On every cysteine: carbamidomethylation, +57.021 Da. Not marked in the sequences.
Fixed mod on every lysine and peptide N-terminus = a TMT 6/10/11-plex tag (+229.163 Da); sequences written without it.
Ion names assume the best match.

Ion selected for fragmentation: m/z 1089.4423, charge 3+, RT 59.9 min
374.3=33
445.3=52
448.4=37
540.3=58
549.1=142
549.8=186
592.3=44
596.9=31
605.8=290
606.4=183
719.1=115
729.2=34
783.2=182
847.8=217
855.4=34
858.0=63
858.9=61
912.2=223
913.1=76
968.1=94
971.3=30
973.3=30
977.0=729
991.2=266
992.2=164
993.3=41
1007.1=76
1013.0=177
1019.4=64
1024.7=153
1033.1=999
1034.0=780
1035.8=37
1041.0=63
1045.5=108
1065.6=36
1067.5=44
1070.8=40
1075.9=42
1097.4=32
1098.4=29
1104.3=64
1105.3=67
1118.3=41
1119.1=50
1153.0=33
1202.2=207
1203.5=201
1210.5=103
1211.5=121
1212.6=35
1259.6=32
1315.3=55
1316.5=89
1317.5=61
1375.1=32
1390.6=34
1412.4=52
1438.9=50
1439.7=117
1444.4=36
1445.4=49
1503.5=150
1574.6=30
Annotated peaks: 1315.3 -> y11; 1444.4 -> y12; 374.3 -> b2; 445.3 -> b3; 448.4 -> b7++; 1097.4 -> b9; 549.1 -> b9++; 1210.5 -> b10; 605.8 -> b10++; 719.1 -> b12++; 783.2 -> b13++; 847.8 -> b14++; 912.2 -> b15++; 1033.1 -> b17++; 1118.3 -> b19++; 1316.5 -> b22++; 991.2 -> y9-H3PO4; 1104.3 -> y10-H3PO4; 1153.0 -> b20-H3PO4++; 992.2 -> y9-H3PO4 13C
Sequence: GSAPHSESDLPEQEEEILGS[Phospho]DDDEQED
Assignment confidence: confident
Modified residues: phosphorylation on S20
Calculated mass: 3265.3146 Da
Precursor mass error: -2.9 ppm
Bonds covered: 13 of 26
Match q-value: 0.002
Protein's organism: Homo sapiens
Measured neutral mass: 3265.305 Da
Residues whose order the peaks leave open: G1-S2, P4-E7, S8-D9, P11-E12, L18-G19, S20-D22, D23-D27

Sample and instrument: Organism: Homo sapiens. The sample: strain: HEK293T; material: cells; extract: phosphopeptide enrichment (Fe-NTA); fraction: 2. The proteins underwent trypsin digestion. Fragmentation was carried out by CID, with Orbitrap Fusion Lumos as the instrument. Fragment m/z values are accurate only to about 0.5.